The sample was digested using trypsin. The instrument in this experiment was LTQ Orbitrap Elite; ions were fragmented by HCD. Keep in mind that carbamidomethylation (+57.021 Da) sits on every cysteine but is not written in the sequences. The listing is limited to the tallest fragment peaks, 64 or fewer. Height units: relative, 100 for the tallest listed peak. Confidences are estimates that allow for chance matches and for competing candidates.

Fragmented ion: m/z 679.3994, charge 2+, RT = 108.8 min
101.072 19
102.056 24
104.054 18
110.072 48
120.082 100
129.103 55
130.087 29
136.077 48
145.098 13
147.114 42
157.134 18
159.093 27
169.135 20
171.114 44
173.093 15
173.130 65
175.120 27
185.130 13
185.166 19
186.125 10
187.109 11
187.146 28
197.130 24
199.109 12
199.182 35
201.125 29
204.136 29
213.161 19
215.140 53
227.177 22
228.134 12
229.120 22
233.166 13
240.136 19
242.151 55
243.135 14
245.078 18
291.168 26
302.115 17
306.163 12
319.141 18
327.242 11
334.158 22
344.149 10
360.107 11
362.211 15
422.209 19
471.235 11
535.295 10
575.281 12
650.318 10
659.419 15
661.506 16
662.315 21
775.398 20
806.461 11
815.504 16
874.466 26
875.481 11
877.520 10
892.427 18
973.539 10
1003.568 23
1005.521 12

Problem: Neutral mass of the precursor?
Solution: By the relation M = (m/z − 1.00728) × 2, M is 1356.784 Da.

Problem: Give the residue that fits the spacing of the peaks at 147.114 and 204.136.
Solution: That is a gap of 57.022, so it matches glycine (G) (residue mass 57.021).

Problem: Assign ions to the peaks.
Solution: 147.114: y1 +K, 204.136: y2 +G, 659.419: y7, 815.504: y9 +GV, 1003.568: y11 +GM, 171.114: b2 +LG, 242.151: b3 +A, 129.103: y1-H2O, 130.087: y1-NH3, 186.125: y2-H2O, 187.109: y2-NH3, 104.054: imm. M

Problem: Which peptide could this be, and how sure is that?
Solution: LGAIGMGVGTALIGK
Est. probability: 0.99
Lower-ranked matches: n/a

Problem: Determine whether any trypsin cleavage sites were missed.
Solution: None.

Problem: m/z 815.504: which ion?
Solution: For m/z 815.504, the assignment is y9: the last 9 residues (GVGTALIGK), charge 1+.

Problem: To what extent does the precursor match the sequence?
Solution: The m/z should be 679.3972 in theory, so the error is +3.2 ppm.